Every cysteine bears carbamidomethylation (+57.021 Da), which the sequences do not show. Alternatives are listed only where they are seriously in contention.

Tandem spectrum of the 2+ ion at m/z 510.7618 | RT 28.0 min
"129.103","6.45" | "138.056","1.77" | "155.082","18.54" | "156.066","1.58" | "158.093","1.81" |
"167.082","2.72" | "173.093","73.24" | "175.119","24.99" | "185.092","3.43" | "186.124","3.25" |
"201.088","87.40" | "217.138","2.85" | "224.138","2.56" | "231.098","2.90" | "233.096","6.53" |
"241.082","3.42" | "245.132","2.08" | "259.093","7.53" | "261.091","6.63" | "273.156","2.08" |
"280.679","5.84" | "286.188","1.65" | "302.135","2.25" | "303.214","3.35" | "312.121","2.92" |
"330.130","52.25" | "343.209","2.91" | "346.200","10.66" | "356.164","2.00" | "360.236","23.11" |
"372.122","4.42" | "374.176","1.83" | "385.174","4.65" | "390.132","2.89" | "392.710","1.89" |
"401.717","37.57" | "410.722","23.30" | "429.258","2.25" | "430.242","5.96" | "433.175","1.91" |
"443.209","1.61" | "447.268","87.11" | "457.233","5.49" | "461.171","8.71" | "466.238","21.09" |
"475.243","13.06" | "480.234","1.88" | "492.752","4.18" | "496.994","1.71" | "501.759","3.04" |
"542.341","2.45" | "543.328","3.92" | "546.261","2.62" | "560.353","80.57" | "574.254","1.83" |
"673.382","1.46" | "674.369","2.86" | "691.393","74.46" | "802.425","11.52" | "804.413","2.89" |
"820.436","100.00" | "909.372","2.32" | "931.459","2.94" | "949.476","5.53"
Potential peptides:
1. AEEMLSGKR (99%)
Mods: none; Chemical formula: C41H73N13O15S; Calculated mass: 1019.5070 Da; Precursor error: +2.0 ppm; Explained intensity: 93%; Backbone bonds with an ion: 8 of 8; Source protein: Phosphatidylinositol 3-kinase regulatory subunit beta (PIK3R2, O00459); Protein positions: 632-640; Species: Homo sapiens; Neutral mass: 1019.509 Da; Residues the ladder does not order: none
Fragment matches:
158.093  y1-NH3
173.093  a2
175.119  y1
186.124  int(GK)
201.088  b2
217.138  int(ML-CO)
224.138  y4^2+
231.098  int(EE-CO)
233.096  int(EM-CO)
241.082  int(EE-H2O)
245.132  int(ML)
259.093  int(EE)
261.091  int(EM)
273.156  int(SGK)
280.679  y5^2+
286.188  y2-NH3
302.135  a3
303.214  y2
312.121  b3-H2O
330.130  b3
343.209  y3-NH3
346.200  y6^2+
356.164  int(EML-H2O)
360.236  y3
372.122  int(EEM-H2O)
374.176  int(EML)
390.132  int(EEM)
401.717  y7-H2O^2+
410.722  y7^2+
429.258  y4-H2O
430.242  y4-NH3
433.175  a4
447.268  y4
461.171  b4
466.238  y8-H2O^2+
475.243  y8^2+
501.759  precursor-H2O^2+
542.341  y5-H2O
543.328  y5-NH3
546.261  a5
560.353  y5
574.254  b5
673.382  y6-H2O
674.369  y6-NH3
691.393  y6
802.425  y7-H2O
820.436  y7
949.476  y8

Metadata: The sample comes from Homo sapiens. MS2 fragmentation method: HCD.